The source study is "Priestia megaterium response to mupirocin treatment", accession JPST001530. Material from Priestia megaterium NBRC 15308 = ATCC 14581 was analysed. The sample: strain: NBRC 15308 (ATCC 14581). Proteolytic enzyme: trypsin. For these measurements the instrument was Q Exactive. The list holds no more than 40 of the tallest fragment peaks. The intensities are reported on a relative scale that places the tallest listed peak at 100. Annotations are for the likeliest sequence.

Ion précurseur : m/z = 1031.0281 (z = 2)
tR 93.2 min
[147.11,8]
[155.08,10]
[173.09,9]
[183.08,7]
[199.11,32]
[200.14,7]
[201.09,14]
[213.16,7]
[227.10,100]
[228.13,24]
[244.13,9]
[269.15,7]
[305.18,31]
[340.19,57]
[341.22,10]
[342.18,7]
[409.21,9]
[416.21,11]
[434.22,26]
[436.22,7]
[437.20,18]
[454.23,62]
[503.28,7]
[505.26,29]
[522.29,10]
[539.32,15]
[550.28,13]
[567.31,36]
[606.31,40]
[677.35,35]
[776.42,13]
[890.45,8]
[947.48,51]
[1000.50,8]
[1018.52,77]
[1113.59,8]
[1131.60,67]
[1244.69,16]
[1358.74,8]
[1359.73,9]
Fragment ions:
147.11,y1
173.09,a2
183.08,b2-H2O
199.11,int(PE-CO)
200.14,int(LN-CO)
201.09,b2
227.10,int(PE)
228.13,int(LN)
244.13,int(ATA)
305.18,y3
340.19,int(PEL)
342.18,int(AGNV)
416.21,y4-H2O
434.22,y4
454.23,int(PELN)
505.26,y5
567.31,int(PELNI)
606.31,y6
677.35,y7
776.42,y8
890.45,y9
947.48,y10
1000.50,y11-H2O
1018.52,y11
1113.59,y12-H2O
1131.60,y12
1244.69,y13
1358.74,y14
Top hit: EAYPELNIIAGNVATAEGTK
P(correct): 99%
Also possible: none in contention
Monoisotopic mass: 2060.0426 Da
Precursor mass error: -0.5 ppm
Share of listed intensity explained: 87%
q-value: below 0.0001
Source protein: Inosine-5'-monophosphate dehydrogenase (guaB, A0A0B6AHX8)
Location: 269-288
Species: Priestia megaterium
Observed mass: 2060.042 Da